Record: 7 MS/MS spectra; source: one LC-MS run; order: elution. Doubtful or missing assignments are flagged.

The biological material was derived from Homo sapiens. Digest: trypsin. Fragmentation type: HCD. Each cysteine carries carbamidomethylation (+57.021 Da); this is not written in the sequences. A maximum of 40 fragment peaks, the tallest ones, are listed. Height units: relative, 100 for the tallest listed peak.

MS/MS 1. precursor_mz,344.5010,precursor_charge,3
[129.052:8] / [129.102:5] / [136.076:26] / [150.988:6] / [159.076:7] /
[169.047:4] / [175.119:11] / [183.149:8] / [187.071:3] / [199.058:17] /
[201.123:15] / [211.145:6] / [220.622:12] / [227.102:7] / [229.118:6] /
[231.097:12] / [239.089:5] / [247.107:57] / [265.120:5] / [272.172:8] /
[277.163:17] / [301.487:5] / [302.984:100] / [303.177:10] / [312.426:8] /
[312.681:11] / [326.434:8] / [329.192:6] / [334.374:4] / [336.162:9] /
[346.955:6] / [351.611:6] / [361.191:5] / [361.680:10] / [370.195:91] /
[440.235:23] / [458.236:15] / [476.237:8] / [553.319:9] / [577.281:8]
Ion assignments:
ion	m/z
y(6)++	370.195
Y immonium	136.076
y(3)+	440.235
y(4)++	277.163
y(3)++	220.622
y(5)++	312.681
y(1)+	175.119
y(6)-NH3++	361.680
y(2)+	303.177
y(4)+	553.319
y(7)+++	301.487
a(2)+	265.120
Peptide call: EYN[Deamidated]ALHQR
Probability: 0.99
Mods: deamidation on N3; Calculated mass: 1030.4832 Da; Explained intensity: 39%; Cleavages seen: 7 of 7

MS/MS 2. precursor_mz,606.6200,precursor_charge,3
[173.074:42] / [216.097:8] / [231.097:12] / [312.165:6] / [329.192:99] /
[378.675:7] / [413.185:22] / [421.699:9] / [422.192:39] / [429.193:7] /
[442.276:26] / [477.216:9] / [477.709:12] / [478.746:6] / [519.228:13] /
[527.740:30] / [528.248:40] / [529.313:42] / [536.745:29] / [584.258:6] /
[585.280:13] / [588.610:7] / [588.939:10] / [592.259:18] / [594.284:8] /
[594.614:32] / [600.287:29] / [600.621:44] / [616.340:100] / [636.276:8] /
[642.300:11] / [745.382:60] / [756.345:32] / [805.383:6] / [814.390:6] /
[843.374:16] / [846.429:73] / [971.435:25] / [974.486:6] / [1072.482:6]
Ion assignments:
ion	m/z
y(6)+	616.340
y(3)+	329.192
y(8)+	846.429
y(7)+	745.382
p-H2O+++	600.621
y(5)+	529.313
y(4)+	442.276
int. TE	231.097
int. SQ	216.097
y(3)-NH3+	312.165
y(9)+	974.486
y(9)-H2O++	478.746
y(16)-NH3++	814.390
Peptide call: [Acetyl]-MQQVGGNSQTESSLPGR
Probability: 0.90
Mods: acetylation on the N-terminus; Calculated mass: 1816.8374 Da; Explained intensity: 50%; Cleavages seen: 7 of 16; Protein: C-Jun-amino-terminal kinase-interacting protein 3 (MAPK8IP3, Q9UPT6)

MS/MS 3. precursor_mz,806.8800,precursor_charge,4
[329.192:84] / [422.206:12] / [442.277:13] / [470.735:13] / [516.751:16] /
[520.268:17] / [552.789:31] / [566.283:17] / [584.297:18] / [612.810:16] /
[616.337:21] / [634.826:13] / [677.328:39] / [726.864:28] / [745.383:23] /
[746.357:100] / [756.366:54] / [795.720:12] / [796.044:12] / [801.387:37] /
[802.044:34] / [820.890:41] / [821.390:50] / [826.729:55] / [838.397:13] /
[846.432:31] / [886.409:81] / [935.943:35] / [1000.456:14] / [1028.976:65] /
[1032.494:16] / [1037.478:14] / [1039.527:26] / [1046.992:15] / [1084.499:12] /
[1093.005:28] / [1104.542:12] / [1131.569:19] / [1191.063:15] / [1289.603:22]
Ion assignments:
ion	m/z
b(6)+	746.357
y(17)++	886.409
y(20)++	1028.976
y(24)+++	826.729
y(15)++	756.366
y(16)++ isotope	821.390
y(16)++	820.890
b(12)++	677.328
y(18)++	935.943
b(13)++	726.864
y(21)++	1093.005
b(9)+	1039.527
b(10)++	584.297
b(9)++	520.268
b(11)++	612.810
y(23)++	1191.063
y(19)++	1000.456
y(12)++	634.826
b(8)++	470.735
y(21)-NH3++	1084.499
b(7)++	422.206
Peptide call: RPQYSNPPVQGEVMEGADNQGAGEQGRPVR via the M+1 peak
Probability: 0.90
Mods: none; Calculated mass: 3222.5225 Da; Explained intensity: 62%; Cleavages seen: 11 of 29; Protein: Y-box-binding protein 1 (YBX1, P67809)

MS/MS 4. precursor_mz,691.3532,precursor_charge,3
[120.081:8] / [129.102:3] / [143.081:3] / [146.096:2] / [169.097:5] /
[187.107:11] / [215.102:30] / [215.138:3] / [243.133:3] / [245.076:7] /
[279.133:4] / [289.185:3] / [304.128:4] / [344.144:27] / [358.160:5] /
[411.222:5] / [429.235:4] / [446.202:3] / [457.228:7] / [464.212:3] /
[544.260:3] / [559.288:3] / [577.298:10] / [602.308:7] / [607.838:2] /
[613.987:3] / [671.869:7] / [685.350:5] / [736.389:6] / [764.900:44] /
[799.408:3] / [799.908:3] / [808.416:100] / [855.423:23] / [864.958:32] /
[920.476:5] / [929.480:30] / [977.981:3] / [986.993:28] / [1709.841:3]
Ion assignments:
ion	m/z
y(15)++	808.416
y(14)++	764.900
y(16)++	864.958
b(2)+	215.102
y(17)++	929.480
y(18)++	986.993
b(3)+	344.144
a(2)+	187.107
b(4)+	457.228
int. DQ[Deamidated]	245.076
y(12)++	671.869
y(13)++	736.389
y(17)-H2O++	920.476
int. DQ[Deamidated]L	358.160
p-H2O+++	685.350
a(4)+	429.235
y(15)-NH3++	799.908
y(3)+	289.185
y(18)-H2O++	977.981
int. AA	143.081
int. Q[Deamidated]L-CO	215.138
int. Q[Deamidated]L	243.133
y(15)-H2O++	799.408
y(1)-H2O+	129.102
b(5)+	544.260
y(11)++	607.838
Peptide call: VDQ[Deamidated]LSGEQEVLRGELEAAK
Probability: 0.99
Mods: deamidation on Q3; Calculated mass: 2071.0433 Da; Explained intensity: 82%; Cleavages seen: 9 of 18; Protein: C-Jun-amino-terminal kinase-interacting protein 3 (MAPK8IP3, Q9UPT6)

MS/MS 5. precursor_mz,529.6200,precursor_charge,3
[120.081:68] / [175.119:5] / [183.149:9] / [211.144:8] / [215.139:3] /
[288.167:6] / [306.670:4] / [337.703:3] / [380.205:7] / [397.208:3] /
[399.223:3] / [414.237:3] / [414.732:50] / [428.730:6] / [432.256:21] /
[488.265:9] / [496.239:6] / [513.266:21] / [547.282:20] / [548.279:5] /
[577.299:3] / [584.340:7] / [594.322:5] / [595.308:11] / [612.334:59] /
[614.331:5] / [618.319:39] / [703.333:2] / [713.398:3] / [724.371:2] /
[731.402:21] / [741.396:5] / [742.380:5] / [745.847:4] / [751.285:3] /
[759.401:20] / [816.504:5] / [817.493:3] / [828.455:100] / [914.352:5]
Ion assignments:
ion	m/z
y(8)+	828.455
F immonium	120.081
b(6)+	612.334
y(8)++	414.732
y(6)+	618.319
b(5)+	513.266
y(7)+	731.402
y(4)+	432.256
b(7)+	759.401
y(5)+	547.282
b(6)-NH3+	595.308
int. PL-CO	183.149
y(9)++	488.265
int. PL	211.144
a(6)+	584.340
b(5)-NH3+	496.239
b(7)-H2O+	741.396
b(6)-H2O+	594.322
b(7)-NH3+	742.380
y(1)+	175.119
int. SLNV	414.237
int. PLAD	397.208
y(7)-H2O+	713.398
b(4)+	399.223
Peptide call: PTSLNVFPLADGTVR
Probability: 0.99
Mods: none; Calculated mass: 1585.8464 Da; Explained intensity: 88%; Cleavages seen: 9 of 14; Protein: C-Jun-amino-terminal kinase-interacting protein 3 (MAPK8IP3, Q9UPT6)

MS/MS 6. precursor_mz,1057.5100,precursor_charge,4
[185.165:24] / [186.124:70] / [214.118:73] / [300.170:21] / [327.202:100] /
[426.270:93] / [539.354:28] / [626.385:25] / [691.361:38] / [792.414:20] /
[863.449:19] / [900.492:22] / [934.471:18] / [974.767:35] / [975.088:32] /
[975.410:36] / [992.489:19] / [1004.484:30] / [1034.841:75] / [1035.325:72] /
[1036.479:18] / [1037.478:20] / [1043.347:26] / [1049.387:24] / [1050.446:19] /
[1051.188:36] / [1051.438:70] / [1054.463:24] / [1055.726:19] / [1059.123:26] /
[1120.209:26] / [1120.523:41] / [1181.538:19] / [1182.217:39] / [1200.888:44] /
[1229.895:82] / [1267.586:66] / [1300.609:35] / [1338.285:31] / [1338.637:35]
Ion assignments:
ion	m/z
b(3)+	327.202
b(4)+	426.270
y(35)+++	1229.895
b(2)+	214.118
a(2)+	186.124
y(36)+++	1267.586
y(34)+++	1200.888
y(37)+++	1300.609
b(5)+	539.354
b(6)+	626.385
Peptide call: NVLVLSGGEGYIDFRIGDGEDDETEEGAGDMSQVKPVLSK via the M+1 peak
Probability: 0.60

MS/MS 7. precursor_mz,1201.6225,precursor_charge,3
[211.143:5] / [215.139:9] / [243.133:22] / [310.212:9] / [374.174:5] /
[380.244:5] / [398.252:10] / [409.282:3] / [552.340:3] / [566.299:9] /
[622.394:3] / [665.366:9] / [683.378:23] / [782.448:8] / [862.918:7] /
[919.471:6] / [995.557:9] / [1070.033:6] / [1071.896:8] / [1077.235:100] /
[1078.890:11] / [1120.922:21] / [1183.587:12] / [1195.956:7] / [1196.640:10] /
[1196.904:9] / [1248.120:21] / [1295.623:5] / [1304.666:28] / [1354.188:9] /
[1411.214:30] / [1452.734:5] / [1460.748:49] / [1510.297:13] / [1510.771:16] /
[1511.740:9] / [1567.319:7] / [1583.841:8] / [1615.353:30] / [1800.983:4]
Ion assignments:
ion	m/z
y(28)+++	1077.235
y(25)++	1460.748
y(24)++	1411.214
y(28)++	1615.353
y(22)++	1304.666
b(6)+	683.378
b(2)+	243.133
y(29)+++	1120.922
y(21)++	1248.120
y(26)++	1510.297
y(20)++	1183.587
y(23)++	1354.188
b(9)+	995.557
b(6)-H2O+	665.366
a(2)+	215.139
int. PLV	310.212
b(5)-H2O+	566.299
b(7)+	782.448
p-NH3+++	1195.956
y(14)++	862.918
y(18)++	1070.033
y(15)++	919.471
int. PL	211.143
b(3)+	374.174
int. PLVVNV	622.394
int. PLVV	409.282
Peptide call: ELMPLVVNVLENLDSVLSENQEHEVELELLR
Probability: 0.90
Mods: none; Calculated mass: 3601.8549 Da; Explained intensity: 80%; Cleavages seen: 12 of 30; Protein: C-Jun-amino-terminal kinase-interacting protein 3 (MAPK8IP3, Q9UPT6)